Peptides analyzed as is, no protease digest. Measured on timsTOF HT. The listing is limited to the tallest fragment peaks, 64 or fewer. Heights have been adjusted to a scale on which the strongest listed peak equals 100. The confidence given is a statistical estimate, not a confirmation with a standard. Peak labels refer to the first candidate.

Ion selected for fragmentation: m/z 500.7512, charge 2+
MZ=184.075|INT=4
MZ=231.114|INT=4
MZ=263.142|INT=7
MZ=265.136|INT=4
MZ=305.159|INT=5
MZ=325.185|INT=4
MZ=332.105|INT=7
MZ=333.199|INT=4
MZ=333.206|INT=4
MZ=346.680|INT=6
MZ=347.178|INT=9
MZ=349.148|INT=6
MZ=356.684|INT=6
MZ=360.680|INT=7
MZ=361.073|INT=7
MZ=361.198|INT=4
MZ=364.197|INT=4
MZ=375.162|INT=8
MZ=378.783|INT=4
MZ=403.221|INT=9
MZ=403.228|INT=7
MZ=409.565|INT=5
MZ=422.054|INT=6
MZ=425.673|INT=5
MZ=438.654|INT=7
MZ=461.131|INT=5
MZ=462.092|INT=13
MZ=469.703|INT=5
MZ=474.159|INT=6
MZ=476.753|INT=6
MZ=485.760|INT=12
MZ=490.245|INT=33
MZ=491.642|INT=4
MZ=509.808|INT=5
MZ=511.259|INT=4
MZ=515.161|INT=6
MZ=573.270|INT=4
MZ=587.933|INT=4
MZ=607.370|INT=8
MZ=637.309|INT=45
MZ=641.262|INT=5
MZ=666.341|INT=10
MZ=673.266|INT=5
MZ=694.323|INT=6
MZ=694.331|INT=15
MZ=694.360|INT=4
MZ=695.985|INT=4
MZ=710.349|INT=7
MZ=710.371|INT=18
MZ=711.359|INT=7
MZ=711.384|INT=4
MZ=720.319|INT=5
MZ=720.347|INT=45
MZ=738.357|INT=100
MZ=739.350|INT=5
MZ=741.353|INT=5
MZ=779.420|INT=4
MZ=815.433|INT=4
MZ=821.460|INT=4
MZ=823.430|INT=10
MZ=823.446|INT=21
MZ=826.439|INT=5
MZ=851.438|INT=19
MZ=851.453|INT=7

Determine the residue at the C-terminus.
M, methionine.

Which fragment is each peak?
263.142 [y2]; 333.206 [a3]; 360.680 [b6-H2O²⁺]; 361.198 [b3]; 490.245 [b4]; 511.259 [y4]; 637.309 [b5]; 720.347 [b6-H2O]; 738.357 [b6]; 823.446 [a7]; 851.438 [b7]

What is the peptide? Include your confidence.
RGFEFTLM
Confidence in the match: near certain

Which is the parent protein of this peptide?
Septin-7 (Septin7, O55131), residues 46 to 53.

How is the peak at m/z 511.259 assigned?
The peak at m/z 511.259 belongs to y4, i.e. the last 4 residues (FTLM), charge 1+.

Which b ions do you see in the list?
b3, b4, b5, b6 and b7.

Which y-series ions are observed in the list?
y2 and y4.